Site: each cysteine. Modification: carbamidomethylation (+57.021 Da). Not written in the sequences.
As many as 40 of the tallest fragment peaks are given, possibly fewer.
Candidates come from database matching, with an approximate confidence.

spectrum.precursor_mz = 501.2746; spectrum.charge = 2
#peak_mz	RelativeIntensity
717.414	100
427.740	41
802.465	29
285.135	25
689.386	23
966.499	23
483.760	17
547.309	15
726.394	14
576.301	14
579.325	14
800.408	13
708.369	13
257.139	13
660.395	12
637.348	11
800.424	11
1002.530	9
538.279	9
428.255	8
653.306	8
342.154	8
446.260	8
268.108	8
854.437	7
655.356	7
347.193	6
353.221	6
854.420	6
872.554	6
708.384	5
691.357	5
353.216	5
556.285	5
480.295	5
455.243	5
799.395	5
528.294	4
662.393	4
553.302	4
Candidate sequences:
- FHGITVAEK	99%
Elemental formula: C46H72N12O13; Mass error: +0.5 ppm; Bond coverage: 7 of 8; Protein match: Elongation factor Ts (tsf, A0A3M7L7Q4); Protein positions: 116-124; Neutral mass: 1000.535 Da
Peak labels: 257.139 -> a2, 285.135 -> b2, 342.154 -> b3, 347.193 -> y3, 427.740 -> y8++, 428.255 -> y4-H2O, 446.260 -> y4, 455.243 -> b4, 528.294 -> a5, 538.279 -> b5-H2O, 547.309 -> y5, 556.285 -> b5, 637.348 -> b6-H2O, 655.356 -> b6, 660.395 -> y6, 708.384 -> b7-H2O, 717.414 -> y7, 726.394 -> b7

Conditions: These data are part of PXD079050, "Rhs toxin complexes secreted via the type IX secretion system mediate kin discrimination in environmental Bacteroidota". The sample under study is from Chryseobacterium nematophagum. Sample details: material: culture supernatant (secreted proteins); time: overnight culture; extract: TCA precipitation. enzyme=trypsin. Mass spectrometer used: timsTOF HT.